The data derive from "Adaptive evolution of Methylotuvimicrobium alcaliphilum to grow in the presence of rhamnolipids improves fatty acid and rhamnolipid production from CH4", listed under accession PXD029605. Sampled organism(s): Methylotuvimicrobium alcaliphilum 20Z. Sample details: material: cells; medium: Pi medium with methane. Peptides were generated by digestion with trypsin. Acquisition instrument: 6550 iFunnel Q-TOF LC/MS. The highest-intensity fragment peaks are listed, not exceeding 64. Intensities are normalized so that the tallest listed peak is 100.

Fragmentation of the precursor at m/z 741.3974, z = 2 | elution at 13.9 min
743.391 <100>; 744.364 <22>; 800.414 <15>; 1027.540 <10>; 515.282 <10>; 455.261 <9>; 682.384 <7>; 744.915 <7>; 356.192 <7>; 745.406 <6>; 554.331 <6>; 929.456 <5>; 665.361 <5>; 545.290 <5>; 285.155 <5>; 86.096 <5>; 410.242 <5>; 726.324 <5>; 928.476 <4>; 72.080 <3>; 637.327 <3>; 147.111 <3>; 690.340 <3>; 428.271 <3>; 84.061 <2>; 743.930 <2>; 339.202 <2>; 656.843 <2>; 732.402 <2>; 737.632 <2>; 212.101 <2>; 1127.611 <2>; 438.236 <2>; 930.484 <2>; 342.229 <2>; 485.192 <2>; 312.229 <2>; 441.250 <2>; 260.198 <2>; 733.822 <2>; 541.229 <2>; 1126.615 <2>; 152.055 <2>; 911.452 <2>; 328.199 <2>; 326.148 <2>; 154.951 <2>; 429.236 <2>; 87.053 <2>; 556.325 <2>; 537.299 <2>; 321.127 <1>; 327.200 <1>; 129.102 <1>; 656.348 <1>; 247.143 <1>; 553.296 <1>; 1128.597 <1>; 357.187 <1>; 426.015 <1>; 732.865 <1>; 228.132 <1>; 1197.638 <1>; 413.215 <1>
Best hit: IGNAVVQPGGEEAIK (confidence 98%)
PTMs: none | Elemental formula: C64H108N18O22 | Monoisotopic mass: 1480.7886 Da | Protein's organism: Methylotuvimicrobium alcaliphilum | Observed mass: 1480.780 Da | Order taken from the database: I1-G2, P8-A13
Ion assignments: immonium V (72.080); immonium L/I (86.096); y1-H2O (129.102); y1 (147.111); int(PGG) (212.101); y2 (260.198); b3 (285.155); int(VVQ) (327.200); a4 (328.199); b4 (356.192); b5-NH3 (438.236); b5 (455.261); b6-NH3 (537.299); b6 (554.331); y13^2 (656.348); b7-NH3 (665.361); b7 (682.384); parent-H2O^2 (732.402); y8 (800.414); y9-NH3 (911.452); y9 (928.476); y10 (1027.540); y11 (1126.615); y11 13C (1127.611); y12 (1197.638)